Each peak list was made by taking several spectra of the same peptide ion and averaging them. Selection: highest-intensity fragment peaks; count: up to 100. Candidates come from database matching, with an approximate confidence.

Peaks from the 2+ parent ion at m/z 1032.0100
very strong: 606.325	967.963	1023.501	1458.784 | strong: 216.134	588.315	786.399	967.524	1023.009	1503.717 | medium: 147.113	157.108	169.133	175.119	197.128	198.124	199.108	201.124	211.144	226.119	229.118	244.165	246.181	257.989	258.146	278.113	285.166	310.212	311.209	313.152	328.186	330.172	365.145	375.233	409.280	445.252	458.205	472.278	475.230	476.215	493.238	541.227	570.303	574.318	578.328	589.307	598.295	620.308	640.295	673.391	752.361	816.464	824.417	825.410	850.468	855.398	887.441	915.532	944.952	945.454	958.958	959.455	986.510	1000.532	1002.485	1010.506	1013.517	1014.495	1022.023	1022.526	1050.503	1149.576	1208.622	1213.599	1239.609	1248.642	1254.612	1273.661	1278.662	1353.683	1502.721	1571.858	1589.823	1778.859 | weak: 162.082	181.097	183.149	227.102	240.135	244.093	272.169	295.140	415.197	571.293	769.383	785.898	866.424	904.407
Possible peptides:
#1 RQPSEQELRDALFC(cam)WK | fairly confident
Mods: carbamidomethylation on C14 | Calculated mass: 2062.0054 Da | Explained intensity: 21% | Backbone bonds with an ion: 7 of 15 | Residues whose order the peaks leave open: R1-Q2, P3-E5, Q6-E7, L8-D10, A11-L12, C14-W15
Fragment annotation: 147.113: y1 | 285.166: b2 | 295.140: int. QPS-18 | 313.152: int. QPS | 570.303: a5 | 598.295: b5 | 620.308: b10^2+ | 640.295: y4 | 785.898: b13^2+ | 824.417: y6 | 825.410: y6 isotope | 855.398: b7 | 944.952: y15-18^2+ | 945.454: y15-17^2+ | 958.958: b15^2+ | 959.455: b15^2+ isotope | 1023.009: p-18^2+ | 1023.501: p-17^2+ | 1208.622: y9 | 1239.609: b10 | 1778.859: y14

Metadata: The origin of the sample is Escherichia coli. Fragmentation: HCD.